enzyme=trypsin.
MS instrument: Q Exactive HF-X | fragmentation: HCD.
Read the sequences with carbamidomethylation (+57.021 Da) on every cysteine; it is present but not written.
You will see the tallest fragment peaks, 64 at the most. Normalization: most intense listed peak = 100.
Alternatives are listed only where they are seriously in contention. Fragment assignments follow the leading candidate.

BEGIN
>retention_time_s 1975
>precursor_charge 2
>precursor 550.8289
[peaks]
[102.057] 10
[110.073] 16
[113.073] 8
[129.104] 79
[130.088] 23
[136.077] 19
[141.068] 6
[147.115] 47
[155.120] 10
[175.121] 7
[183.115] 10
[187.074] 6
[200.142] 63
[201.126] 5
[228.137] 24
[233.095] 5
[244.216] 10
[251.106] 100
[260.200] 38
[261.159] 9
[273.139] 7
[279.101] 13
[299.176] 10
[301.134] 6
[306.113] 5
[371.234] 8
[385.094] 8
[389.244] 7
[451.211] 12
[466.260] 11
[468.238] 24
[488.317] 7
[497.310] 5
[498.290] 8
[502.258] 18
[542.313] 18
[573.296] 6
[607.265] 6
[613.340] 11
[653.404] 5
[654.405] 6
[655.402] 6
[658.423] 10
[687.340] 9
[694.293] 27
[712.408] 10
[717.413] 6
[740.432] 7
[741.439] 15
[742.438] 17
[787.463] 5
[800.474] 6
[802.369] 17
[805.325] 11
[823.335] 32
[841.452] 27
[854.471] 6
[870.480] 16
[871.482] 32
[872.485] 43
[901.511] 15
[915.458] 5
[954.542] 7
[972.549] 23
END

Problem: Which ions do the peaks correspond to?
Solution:
102.057 → E immonium
129.104 → y1-H2O
130.088 → y1-NH3
147.115 → y1
183.115 → b2-NH3
200.142 → b2
260.200 → y2
371.234 → y3-H2O
389.244 → y3
488.317 → y4
542.313 → parent-NH3^2
613.340 → b6
658.423 → y6
712.408 → b7
787.463 → y7
841.452 → b8
901.511 → y8
954.542 → b9
972.549 → y9

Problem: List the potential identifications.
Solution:
1) KANEGIVEIK (confident)

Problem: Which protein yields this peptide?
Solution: Proline--tRNA ligase (proS, A0A7Z8G4K5, Carnobacterium divergens), residues 533 to 542.